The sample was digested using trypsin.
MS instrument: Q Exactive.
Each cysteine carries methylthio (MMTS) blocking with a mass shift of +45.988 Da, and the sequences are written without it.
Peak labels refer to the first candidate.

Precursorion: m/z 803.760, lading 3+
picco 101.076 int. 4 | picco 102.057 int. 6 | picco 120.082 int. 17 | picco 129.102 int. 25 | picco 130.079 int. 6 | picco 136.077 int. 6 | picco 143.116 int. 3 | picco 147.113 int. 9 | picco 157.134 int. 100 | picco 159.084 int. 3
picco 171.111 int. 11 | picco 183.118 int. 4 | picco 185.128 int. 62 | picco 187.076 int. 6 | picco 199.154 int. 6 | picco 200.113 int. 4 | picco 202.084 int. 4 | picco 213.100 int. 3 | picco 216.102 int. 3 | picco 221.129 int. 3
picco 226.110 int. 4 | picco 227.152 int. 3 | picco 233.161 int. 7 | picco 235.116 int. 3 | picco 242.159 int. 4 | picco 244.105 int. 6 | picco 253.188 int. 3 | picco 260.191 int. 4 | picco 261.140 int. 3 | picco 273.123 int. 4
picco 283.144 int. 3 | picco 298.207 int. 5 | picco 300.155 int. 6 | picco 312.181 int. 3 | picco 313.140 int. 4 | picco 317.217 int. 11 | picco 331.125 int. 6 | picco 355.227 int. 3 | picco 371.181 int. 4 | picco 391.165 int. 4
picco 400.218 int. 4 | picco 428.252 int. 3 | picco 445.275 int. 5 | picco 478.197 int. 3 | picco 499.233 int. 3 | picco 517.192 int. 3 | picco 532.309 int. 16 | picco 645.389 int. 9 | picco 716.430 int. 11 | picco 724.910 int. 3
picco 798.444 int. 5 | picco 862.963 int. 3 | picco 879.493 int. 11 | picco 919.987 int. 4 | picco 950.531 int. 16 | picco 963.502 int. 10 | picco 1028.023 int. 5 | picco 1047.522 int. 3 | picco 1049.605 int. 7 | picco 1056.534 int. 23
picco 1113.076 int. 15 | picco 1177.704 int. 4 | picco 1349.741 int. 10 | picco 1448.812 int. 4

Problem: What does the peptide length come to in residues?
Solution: The peptide is 23 residues long.

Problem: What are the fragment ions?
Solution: 147.113 y1, 317.217 y3, 445.275 y4, 532.309 y5, 645.389 y6, 716.430 y7, 879.493 y8, 950.531 y9, 1049.605 y10, 1177.704 y11, 1349.741 y13, 1448.812 y14, 724.910 y14²⁺, 798.444 y15²⁺, 862.963 y16²⁺, 919.987 y17²⁺, 963.502 y18²⁺, 1028.023 y19²⁺, 1056.534 y20²⁺, 1113.076 y21²⁺, 185.128 b2, 129.102 y1-H2O, 428.252 y4-NH3, 1047.522 y20-H2O²⁺, 157.134 a2, 171.111 int. LG, 202.084 int. SN, 300.155 int. LGE, 331.125 int. ESN, 400.218 int. VGDK, 478.197 int. SNEF, 102.057 imm(E), 120.082 imm(F), 136.077 imm(Y)

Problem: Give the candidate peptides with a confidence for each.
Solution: AILGESNEFVGDKVAYALSQGLK
Assignment confidence: firm, 99%